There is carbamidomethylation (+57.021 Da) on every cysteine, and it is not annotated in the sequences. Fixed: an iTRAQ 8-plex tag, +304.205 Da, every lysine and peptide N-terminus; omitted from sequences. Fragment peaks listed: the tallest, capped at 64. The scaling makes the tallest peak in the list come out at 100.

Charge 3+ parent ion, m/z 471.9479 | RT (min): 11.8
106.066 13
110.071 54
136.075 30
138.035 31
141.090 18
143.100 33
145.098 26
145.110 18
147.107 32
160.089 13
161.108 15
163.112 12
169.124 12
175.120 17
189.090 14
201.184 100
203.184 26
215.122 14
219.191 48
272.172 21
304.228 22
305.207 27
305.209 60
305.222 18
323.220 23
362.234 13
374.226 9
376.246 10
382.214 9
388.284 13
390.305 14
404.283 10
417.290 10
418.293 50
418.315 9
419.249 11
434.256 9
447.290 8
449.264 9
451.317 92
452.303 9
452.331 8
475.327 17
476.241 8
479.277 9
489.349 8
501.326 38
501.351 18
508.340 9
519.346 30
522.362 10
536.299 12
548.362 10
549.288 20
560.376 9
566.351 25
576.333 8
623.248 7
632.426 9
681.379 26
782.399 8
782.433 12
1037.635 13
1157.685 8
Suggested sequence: ITITN(+0.98)DK (confidence 99%)
Elemental formula: C48[13C]14H108N14[15N]2O20
Calculated monoisotopic mass: 1412.8336 Da
Intensity explained: 23%
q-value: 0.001
Neutral mass: 1412.822 Da
Peak assignments: 390.31 a1; 418.29 b1; 451.32 y1; 501.33 b2-H2O; 519.35 b2; 566.35 y2; 632.43 b3; 681.38 y3; 782.43 y4

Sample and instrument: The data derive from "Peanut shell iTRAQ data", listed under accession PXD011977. Sample source (organism): Arachis hypogaea. Proteins were cut into peptides with trypsin. Measured on TripleTOF 5600.